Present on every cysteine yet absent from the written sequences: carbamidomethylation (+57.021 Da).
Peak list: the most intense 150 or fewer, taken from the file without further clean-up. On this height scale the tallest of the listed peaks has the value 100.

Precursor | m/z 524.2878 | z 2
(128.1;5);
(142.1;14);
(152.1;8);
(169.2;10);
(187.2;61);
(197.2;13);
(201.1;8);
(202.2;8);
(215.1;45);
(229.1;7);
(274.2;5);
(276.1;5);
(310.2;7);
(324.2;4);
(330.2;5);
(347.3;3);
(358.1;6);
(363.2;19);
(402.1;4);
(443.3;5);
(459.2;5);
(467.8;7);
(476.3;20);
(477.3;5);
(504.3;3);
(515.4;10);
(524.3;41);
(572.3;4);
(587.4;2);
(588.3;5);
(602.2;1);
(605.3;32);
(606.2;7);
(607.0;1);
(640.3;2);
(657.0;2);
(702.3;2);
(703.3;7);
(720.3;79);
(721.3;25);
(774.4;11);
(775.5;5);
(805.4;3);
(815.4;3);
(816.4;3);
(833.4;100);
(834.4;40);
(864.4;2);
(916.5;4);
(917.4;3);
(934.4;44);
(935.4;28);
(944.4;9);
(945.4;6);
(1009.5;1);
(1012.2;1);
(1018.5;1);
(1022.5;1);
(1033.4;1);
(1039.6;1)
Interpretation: LTLDELSTR (prob. 99%)
PTMs: none
Calculated mass: 1046.5608 Da
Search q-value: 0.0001
Protein's organism: Danio rerio
Observed mass: 1046.561 Da
Order not shown by the fragments: T8-R9
Matched peaks: 276.1 is y2, 363.2 is y3, 476.3 is y4, 605.3 is y5, 720.3 is y6, 833.4 is y7, 934.4 is y8, 467.8 is y8++, 215.1 is b2, 443.3 is b4, 572.3 is b5, 459.2 is y4-NH3, 587.4 is y5-H2O, 588.3 is y5-NH3, 702.3 is y6-H2O, 703.3 is y6-NH3, 815.4 is y7-H2O, 816.4 is y7-NH3, 916.5 is y8-H2O, 197.2 is b2-H2O, 310.2 is b3-H2O, 187.2 is a2, 515.4 is precursor-H2O++, 477.3 is y4 isotope, 606.2 is y5 isotope, 721.3 is y6 isotope, 834.4 is y7 isotope, 935.4 is y8 isotope

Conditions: The sample under study is from Danio rerio. Sample conditions: material: extracellular vesicles. Peptides were generated by digestion with trypsin. Fragment spectra were generated by HCD and measured on LTQ Orbitrap. The fragment scans are low resolution (about ±0.5 m/z).